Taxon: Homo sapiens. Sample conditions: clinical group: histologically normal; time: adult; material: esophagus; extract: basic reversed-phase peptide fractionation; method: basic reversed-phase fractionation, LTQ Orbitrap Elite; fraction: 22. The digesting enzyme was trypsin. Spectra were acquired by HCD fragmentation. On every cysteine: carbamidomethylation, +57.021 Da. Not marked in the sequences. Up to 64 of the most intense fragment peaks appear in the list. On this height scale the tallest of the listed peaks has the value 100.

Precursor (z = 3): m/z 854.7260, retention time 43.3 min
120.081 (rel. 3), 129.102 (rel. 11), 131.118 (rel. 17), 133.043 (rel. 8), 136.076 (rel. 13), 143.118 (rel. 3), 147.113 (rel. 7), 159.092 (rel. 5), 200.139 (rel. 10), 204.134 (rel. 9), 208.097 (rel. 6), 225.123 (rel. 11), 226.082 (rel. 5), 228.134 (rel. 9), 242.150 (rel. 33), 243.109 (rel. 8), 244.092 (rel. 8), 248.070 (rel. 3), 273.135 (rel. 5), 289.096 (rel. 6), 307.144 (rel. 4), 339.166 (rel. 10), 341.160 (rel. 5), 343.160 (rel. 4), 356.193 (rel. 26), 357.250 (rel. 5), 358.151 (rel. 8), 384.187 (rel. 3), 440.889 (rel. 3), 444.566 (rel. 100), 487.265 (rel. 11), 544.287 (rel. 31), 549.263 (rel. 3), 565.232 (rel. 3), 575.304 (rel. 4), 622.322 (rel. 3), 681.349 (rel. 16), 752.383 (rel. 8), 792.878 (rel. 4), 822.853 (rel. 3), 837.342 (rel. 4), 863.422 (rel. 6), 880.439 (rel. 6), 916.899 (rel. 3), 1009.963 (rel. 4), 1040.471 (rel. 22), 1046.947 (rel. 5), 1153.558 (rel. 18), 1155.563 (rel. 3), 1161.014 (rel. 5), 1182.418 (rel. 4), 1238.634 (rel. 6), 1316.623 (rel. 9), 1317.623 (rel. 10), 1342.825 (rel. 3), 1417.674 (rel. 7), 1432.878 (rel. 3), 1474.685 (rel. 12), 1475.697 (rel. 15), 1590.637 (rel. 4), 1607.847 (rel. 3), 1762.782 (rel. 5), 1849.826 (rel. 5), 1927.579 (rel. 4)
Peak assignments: 147.113 is y1 +K | 204.134 is y2 +G | 487.265 is y4 +PW | 544.287 is y5 +G | 681.349 is y6 +H | 752.383 is y7 +A | 880.439 is y8 +Q | 1040.471 is y9 +C | 1153.558 is y10 +I | 1316.623 is y11 +Y | 1417.674 is y12 +T | 1474.685 is y13 +G | 1762.782 is y15 +CQ | 1849.826 is y16 +S | 1046.947 is y18 2+ +DQ | 242.150 is b2 +IQ | 356.193 is b3 +N | 129.102 is y1-H2O | 863.422 is y8-NH3 | 792.878 is y14-H2O 2+ | 916.899 is y16-NH3 2+ | 225.123 is b2-NH3 | 339.166 is b3-NH3 | 200.139 is internal-NL-CO | 228.134 is internal-NL | 243.109 is internal-QN | 244.092 is internal-DQ | 248.070 is internal-SC | 289.096 is internal-CQ | 341.160 is internal-GPW | 343.160 is internal-NLD | 133.043 is imm(C(cam)) | 136.076 is imm(Y) | 159.092 is imm(W) | 1317.623 is y11 isotope | 1475.697 is y13 isotope
Best hit: IQNLDQSCQGTYICQAHGPWGK at M+1
Posterior probability: 80%
Not ruled out: IQNLDQ[+0.9840]SCQGTYICQAHGPWGK (5%)
Taxon: Homo sapiens; Observed mass: 2561.156 Da (M+1 peak)